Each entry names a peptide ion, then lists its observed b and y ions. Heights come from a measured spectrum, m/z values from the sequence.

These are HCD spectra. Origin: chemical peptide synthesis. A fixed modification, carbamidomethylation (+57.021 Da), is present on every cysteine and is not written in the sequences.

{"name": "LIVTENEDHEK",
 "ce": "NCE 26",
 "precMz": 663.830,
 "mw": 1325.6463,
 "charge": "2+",
 "mz_array": [147.11, 227.18, 276.16, 326.24, 413.21, 427.29, 450.69, 501.21, 528.24, 550.75, 556.33, 607.29, 657.28, 771.33, 900.37, 914.45, 1001.42, 1051.51, 1100.49, 1180.55, 1213.57],
 "intensity_array": [4, 86, 3, 15, 10, 4, 2, 12, 6, 87, 1, 15, 4, 20, 22, 2, 87, 2, 100, 2, 3],
 "ann": ["y1", "b2", "y2", "b3", "y3", "b4", "y7^2", "y8^2", "y4", "y9^2", "b5", "y10^2", "y5", "y6", "y7", "b8", "y8", "b9", "y9", "b10", "y10"]}

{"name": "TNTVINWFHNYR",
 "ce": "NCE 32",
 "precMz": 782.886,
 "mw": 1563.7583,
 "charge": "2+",
 "mz_array": [175.12, 216.10, 317.15, 338.18, 416.21, 452.23, 461.72, 518.74, 529.30, 557.28, 575.28, 589.28, 624.82, 643.34, 675.34, 732.36, 736.35, 829.42, 922.43, 1036.47, 1149.56, 1248.63, 1349.67],
 "intensity_array": [10, 50, 49, 9, 17, 20, 3, 9, 2, 1, 14, 39, 5, 1, 9, 2, 48, 2, 42, 97, 100, 26, 16],
 "ann": ["y1", "b2", "b3", "y2", "b4", "y3", "y6^2", "y7^2", "b5", "b9^2", "y8^2", "y4", "y9^2", "b6", "y10^2", "y11^2", "y5", "b7", "y6", "y7", "y8", "y9", "y10"]}

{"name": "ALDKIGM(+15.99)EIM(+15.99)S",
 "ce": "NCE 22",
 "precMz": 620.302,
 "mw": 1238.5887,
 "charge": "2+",
 "mz_array": [106.05, 185.13, 253.09, 300.16, 366.17, 428.25, 437.72, 470.73, 494.26, 495.21, 528.24, 541.33, 567.78, 584.78, 598.36, 642.25, 699.27, 745.39, 812.35, 874.43, 940.45, 987.52, 1055.47, 1134.55, 1168.56],
 "intensity_array": [1, 18, 93, 8, 11, 11, 6, 1, 13, 5, 7, 25, 100, 6, 7, 5, 14, 10, 8, 17, 5, 66, 21, 1, 1],
 "ann": ["y1", "b2", "y2", "b3", "y3", "b4", "b8^2", "y8^2", "b9^2", "y4", "y9^2", "b5", "b10^2", "y10^2", "b6", "y5", "y6", "b7", "y7", "b8", "y8", "b9", "y9", "b10", "y10"]}

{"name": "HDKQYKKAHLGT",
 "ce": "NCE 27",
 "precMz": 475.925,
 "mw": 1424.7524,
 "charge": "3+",
 "mz_array": [120.07, 177.09, 253.09, 290.17, 400.71, 568.80, 587.34, 625.34, 626.36, 644.85],
 "intensity_array": [8, 21, 35, 20, 27, 100, 19, 34, 33, 39],
 "ann": ["y1", "y2", "b2", "y3", "b6^2", "b9^2", "y10^2", "b10^2", "y6", "y11^2"]}

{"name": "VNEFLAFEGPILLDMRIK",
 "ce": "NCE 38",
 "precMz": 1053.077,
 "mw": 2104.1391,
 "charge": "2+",
 "mz_array": [147.11, 214.12, 260.20, 343.16, 416.30, 490.23, 547.34, 662.37, 674.35, 775.45, 888.53, 1098.67, 1155.69, 1284.73, 1431.80, 1502.84, 1615.92],
 "intensity_array": [5, 37, 2, 54, 5, 9, 100, 12, 2, 9, 12, 26, 62, 31, 28, 31, 7],
 "ann": ["y1", "b2", "y2", "b3", "y3", "b4", "y4", "y5", "b6", "y6", "y7", "y9", "y10", "y11", "y12", "y13", "y14"]}

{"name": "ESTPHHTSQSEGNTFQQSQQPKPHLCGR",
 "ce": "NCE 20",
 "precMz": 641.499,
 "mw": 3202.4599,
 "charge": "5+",
 "mz_array": [217.08, 318.13, 364.86, 370.19, 392.17, 436.56, 439.19, 464.86, 479.25, 482.76, 498.55, 503.22, 505.26, 521.93, 546.79, 547.57, 570.95, 590.26, 604.64, 610.82, 611.26, 639.77, 642.65, 654.34, 661.66, 689.30, 696.79, 704.67, 718.36, 733.68, 747.32, 747.32, 776.37, 782.39, 790.35, 805.38, 820.85, 855.93, 884.88, 900.41, 948.91],
 "intensity_array": [3, 3, 1, 3, 3, 7, 4, 2, 7, 19, 11, 8, 2, 19, 5, 3, 17, 8, 9, 22, 6, 6, 6, 74, 20, 3, 21, 7, 88, 16, 80, 80, 6, 100, 3, 2, 19, 11, 8, 1, 3],
 "ann": ["b2", "b3", "y9^3", "y6^2", "y3", "y11^3", "b8^2", "b13^3", "y12^3", "y8^2", "b14^3", "b9^2", "y4", "y13^3", "y9^2", "b15^3", "y14^3", "b16^3", "y15^3", "y10^2", "b11^2", "b12^2", "y16^3", "y11^2", "y17^3", "b6", "b13^2", "y18^3", "y12^2", "y19^3", "b14^2", "b20^3", "y20^3", "y13^2", "b7", "y21^3", "b15^2", "y14^2", "b16^2", "b24^3", "b17^2"]}

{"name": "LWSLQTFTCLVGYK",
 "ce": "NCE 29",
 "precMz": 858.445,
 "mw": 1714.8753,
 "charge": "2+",
 "mz_array": [147.11, 300.17, 310.18, 367.20, 387.20, 466.27, 500.29, 579.35, 628.35, 729.39, 739.38, 801.90, 840.43, 987.50, 1088.54, 1216.60, 1329.69, 1416.72],
 "intensity_array": [12, 79, 6, 45, 50, 20, 5, 10, 2, 3, 21, 2, 39, 49, 100, 57, 32, 89],
 "ann": ["y1", "b2", "y2", "y3", "b3", "y4", "b4", "y5", "b5", "b6", "y6", "y13^2", "y7", "y8", "y9", "y10", "y11", "y12"]}

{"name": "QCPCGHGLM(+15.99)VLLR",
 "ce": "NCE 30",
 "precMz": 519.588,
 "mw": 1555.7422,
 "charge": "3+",
 "mz_array": [175.12, 288.20, 289.10, 401.29, 477.78, 500.36, 506.29, 586.31, 634.83, 647.39, 714.85, 760.47, 817.50, 954.56, 1011.58],
 "intensity_array": [9, 5, 13, 8, 7, 11, 10, 18, 100, 10, 4, 3, 13, 2, 6],
 "ann": ["y1", "y2", "b2", "y3", "y8^2", "y4", "y9^2", "y10^2", "y11^2", "y5", "y12^2", "y6", "y7", "y8", "y9"]}

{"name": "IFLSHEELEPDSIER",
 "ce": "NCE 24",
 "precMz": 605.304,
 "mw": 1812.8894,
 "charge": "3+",
 "mz_array": [175.12, 252.64, 261.16, 304.16, 310.16, 358.68, 364.19, 374.24, 417.25, 423.20, 428.71, 461.28, 479.75, 485.26, 504.28, 549.78, 598.33, 619.30, 655.82, 677.32, 699.33, 716.36, 720.83, 727.38, 755.87, 777.38, 820.40, 845.40, 850.91, 856.42, 958.48, 969.50, 1087.53, 1098.55, 1216.57, 1310.63],
 "intensity_array": [2, 1, 17, 4, 1, 100, 1, 1, 2, 1, 5, 1, 1, 5, 12, 11, 1, 9, 1, 4, 1, 76, 7, 2, 1, 33, 1, 6, 18, 14, 2, 13, 1, 19, 1, 1],
 "ann": ["y1", "y4^2", "b2", "y2", "y5^2", "y6^2", "b6^2", "b3", "y3", "y7^2", "b7^2", "b4", "y8^2", "b8^2", "y4", "b9^2", "b5", "y5", "b11^2", "y11^2", "b12^2", "y6", "y12^2", "b6", "b13^2", "y13^2", "b14^2", "y7", "y14^2", "b7", "y8", "b8", "y9", "b9", "y10", "b11"]}

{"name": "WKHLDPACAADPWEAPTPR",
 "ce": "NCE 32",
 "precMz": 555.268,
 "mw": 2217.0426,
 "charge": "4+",
 "mz_array": [175.12, 235.64, 271.16, 272.17, 315.18, 340.68, 373.22, 424.72, 470.27, 504.74, 540.26, 541.31, 575.78, 633.29, 670.35, 680.35, 681.82, 774.86, 777.40, 848.44, 856.43, 953.48, 1079.51, 1265.57],
 "intensity_array": [26, 37, 4, 14, 4, 5, 10, 4, 100, 9, 24, 80, 13, 48, 66, 20, 37, 22, 5, 8, 8, 6, 5, 19],
 "ann": ["y1", "y4^2", "y5^2", "y2", "b2", "b5^2", "y3", "b7^2", "y4", "b8^2", "b9^2", "y5", "b10^2", "b11^2", "y6", "b5", "b12^2", "b13^2", "b6", "b7", "y7", "y8", "b9", "b11"]}